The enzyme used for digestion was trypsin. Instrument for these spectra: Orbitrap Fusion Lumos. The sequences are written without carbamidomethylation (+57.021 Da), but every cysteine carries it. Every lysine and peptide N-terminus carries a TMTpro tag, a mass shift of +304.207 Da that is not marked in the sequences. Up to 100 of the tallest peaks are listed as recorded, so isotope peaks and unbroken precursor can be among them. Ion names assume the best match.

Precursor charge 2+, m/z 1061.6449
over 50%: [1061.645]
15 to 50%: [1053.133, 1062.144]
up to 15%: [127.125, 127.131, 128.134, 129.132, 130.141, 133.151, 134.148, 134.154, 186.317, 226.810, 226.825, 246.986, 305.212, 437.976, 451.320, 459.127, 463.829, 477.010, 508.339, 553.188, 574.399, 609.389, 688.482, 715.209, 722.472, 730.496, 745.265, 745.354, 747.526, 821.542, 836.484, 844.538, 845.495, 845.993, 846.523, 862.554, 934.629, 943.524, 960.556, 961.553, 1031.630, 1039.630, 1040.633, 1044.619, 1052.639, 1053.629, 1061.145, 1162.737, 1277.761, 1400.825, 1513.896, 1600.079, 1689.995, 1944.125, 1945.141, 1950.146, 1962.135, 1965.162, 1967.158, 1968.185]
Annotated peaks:
  451.320 y1 +K
  508.339 y2 +G
  609.389 y3 +T
  722.472 y4 +L
  821.542 y5 +V
  934.629 y6 +I
  1162.737 y8 +EV
  1277.761 y9 +D
  574.399 b2 +IR
  730.496 b3 +R
  960.556 b5 +DD
  1400.825 b9
  1513.896 b10 +L
  836.484 b12++ +TG
  943.524 b5-NH3
  1052.639 parent-H2O++
  1053.133 parent-NH3++
  1061.645 parent++
  305.212 intact tag
  127.125 reporter ion
  127.131 reporter ion
  128.134 reporter ion
  129.132 reporter ion
  130.141 reporter ion
  133.151 reporter ion
  134.148 reporter ion
  134.154 reporter ion
  961.553 b5 iso1
  1053.629 parent-NH3++ iso1
  1062.144 parent++ iso1
Candidate: IRRDDEVIVLTGK
Conf.: 99%
PTMs: only the fixed ones
Formula: C81[13C]14H166N22[15N]4O27
Error: -0.7 ppm
Bond coverage: 10 of 12
Measured neutral mass: 2121.275 Da